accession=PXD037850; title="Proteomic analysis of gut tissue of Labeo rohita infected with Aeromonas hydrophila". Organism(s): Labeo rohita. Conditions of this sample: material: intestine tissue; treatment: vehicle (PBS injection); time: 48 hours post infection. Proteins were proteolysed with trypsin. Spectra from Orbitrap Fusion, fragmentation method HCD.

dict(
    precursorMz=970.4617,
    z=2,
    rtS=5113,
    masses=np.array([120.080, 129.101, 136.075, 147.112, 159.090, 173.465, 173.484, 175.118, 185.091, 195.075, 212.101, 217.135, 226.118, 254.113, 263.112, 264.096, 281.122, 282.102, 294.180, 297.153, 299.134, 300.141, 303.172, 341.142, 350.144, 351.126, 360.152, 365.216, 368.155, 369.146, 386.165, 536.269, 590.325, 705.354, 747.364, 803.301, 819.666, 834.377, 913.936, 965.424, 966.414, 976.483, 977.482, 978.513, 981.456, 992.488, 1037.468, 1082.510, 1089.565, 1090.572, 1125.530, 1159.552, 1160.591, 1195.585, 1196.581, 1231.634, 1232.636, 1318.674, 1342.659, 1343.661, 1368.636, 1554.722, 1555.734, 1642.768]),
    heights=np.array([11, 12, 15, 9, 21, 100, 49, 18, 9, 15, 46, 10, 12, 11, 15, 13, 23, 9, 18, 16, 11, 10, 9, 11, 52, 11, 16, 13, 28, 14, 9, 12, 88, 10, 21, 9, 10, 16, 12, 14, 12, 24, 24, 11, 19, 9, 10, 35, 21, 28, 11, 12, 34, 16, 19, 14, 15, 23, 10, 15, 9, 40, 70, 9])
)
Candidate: NPSSPDFLTFEDPQAFK (confidence 99%)
Modifications: none; Elemental formula: C89H126N20O29; Calculated monoisotopic mass: 1938.9000 Da; Mass error: +4.6 ppm; Share of listed intensity explained: 44%; Backbone bonds with an ion: 12 of 16; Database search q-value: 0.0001; Order not fixed by the main ion series: N1-P2, P5-D6, F10-E11, P13-Q14
Interpreted peaks: 120.080 -> immonium F, 129.101 -> y1-H2O+, 147.112 -> y1+, 195.075 -> b2-NH3+, 212.101 -> b2+, 281.122 -> b3-H2O+, 282.102 -> b3-NH3+, 294.180 -> y2+, 297.153 -> internal PQA, 299.134 -> b3+, 341.142 -> internal DPQ, 360.152 -> internal PDF, 365.216 -> y3+, 368.155 -> b4-H2O+, 386.165 -> b4+, 590.325 -> y5+, 705.354 -> y6+, 981.456 -> y8+, 1082.510 -> y9+, 1195.585 -> y10+, 1196.581 -> y10+ M+1, 1342.659 -> y11+, 1343.661 -> y11+ M+1, 1554.722 -> y13+, 1555.734 -> y13+ M+1